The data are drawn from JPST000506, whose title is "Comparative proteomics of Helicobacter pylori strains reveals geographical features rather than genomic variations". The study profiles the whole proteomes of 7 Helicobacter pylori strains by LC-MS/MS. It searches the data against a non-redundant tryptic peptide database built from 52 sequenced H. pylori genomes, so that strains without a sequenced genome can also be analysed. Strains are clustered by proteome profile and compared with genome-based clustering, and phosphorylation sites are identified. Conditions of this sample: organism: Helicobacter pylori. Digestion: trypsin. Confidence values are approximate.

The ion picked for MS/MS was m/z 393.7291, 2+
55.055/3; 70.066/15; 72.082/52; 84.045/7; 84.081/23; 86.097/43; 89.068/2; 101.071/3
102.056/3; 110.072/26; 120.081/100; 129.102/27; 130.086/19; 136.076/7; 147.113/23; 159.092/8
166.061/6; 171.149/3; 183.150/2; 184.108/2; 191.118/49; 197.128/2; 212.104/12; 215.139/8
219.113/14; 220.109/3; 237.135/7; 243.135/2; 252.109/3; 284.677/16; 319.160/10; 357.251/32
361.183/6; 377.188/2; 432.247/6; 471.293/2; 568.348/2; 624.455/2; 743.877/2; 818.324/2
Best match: FAPNPLK
ID confidence: 95%
Elemental formula: C38H59N9O9
Calculated mass: 785.4436 Da
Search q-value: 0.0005
Neutral mass: 785.444 Da
Order not fixed by the main ion series: F1-A2, P5-L6
Peak annotations:
y(1): 147.113
y(3): 357.251
y(4): 471.293
y(5): 568.348
y(5)++: 284.677
b(2): 219.113
y(1)-H2O: 129.102
y(1)-NH3: 130.086
a(2): 191.118
internal PN-CO: 184.108
internal PN: 212.104
immonium P: 70.066
immonium K-NH3: 84.081
immonium L/I: 86.097
immonium F: 120.081